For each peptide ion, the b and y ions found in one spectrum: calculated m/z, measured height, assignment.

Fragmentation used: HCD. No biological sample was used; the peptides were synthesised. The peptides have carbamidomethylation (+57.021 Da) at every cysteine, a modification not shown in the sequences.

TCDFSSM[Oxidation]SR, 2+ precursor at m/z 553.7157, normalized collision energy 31
175.1190	4	y1
262.0856	39	b2
262.1510	6	y2
377.1125	31	b3
409.1864	4	y3
496.2184	16	y4
503.1919	14	y8^2
524.1810	3	b4
583.2504	46	y5
730.3188	44	y6
845.3458	100	y7
1005.3765	5	y8

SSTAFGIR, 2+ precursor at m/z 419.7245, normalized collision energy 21
175.0713	28	b2
175.1190	5	y1
246.6501	3	y4^2
276.1190	5	b3
282.1686	5	y5^2
332.6925	14	y6^2
345.2245	35	y3
347.1561	8	b4
376.2085	4	y7^2
492.2929	100	y4
494.2245	1	b5
563.3300	78	y5
664.3777	82	y6
751.4097	5	y7

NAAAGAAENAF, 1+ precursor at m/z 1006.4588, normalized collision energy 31
186.0873	85	b2
257.1244	93	b3
328.1616	51	b4
351.1663	16	y3
385.1830	59	b5
456.2201	100	b6
527.2573	49	b7
656.2998	74	b8
770.3428	14	b9
841.3799	39	b10

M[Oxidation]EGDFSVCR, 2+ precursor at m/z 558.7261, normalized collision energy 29
175.1190	10	y1
277.0853	29	b2
334.1067	8	b3
334.6629	3	y5^2
335.1496	23	y2
434.2180	21	y3
449.1337	14	b4
521.2501	66	y4
596.2021	2	b5
668.3185	53	y5
783.3454	23	y6
840.3669	100	y7
969.4095	19	y8